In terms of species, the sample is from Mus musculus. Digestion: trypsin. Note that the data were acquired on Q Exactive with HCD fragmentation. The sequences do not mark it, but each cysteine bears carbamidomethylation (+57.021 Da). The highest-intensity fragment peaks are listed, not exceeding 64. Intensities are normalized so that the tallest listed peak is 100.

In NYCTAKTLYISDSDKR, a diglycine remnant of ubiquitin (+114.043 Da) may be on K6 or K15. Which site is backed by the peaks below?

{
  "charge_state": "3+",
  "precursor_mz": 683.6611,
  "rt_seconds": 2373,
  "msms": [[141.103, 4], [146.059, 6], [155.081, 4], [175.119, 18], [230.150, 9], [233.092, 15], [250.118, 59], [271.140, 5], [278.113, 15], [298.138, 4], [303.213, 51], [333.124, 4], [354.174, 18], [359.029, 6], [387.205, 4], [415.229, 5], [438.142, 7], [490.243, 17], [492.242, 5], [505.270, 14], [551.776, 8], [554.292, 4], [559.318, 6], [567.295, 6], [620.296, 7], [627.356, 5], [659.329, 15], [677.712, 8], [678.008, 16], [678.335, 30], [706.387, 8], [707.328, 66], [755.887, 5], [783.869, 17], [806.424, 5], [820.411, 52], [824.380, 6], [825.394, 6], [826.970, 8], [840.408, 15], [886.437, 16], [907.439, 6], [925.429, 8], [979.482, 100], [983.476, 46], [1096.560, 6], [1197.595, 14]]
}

Putting the modification on K6 matches y2 at 303.213, y7 at 820.411 and y8 at 983.476; putting it on K15 does not. Localized to K6: NYCTAK[GG]TLYISDSDKR.

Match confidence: firm, 99%
Ions assigned: 175.119 is y1, 250.118 is a2, 278.113 is b2, 303.213 is y2, 333.124 is int(CTA), 354.174 is y6 2+, 415.229 is int(TAK[GG]), 438.142 is b3, 492.242 is y8 2+, 505.270 is y4, 620.296 is y5, 707.328 is y6, 755.887 is y12 2+, 806.424 is y13 2+, 820.411 is y7, 886.437 is y14 2+, 983.476 is y8, 1096.560 is y9, 1197.595 is y10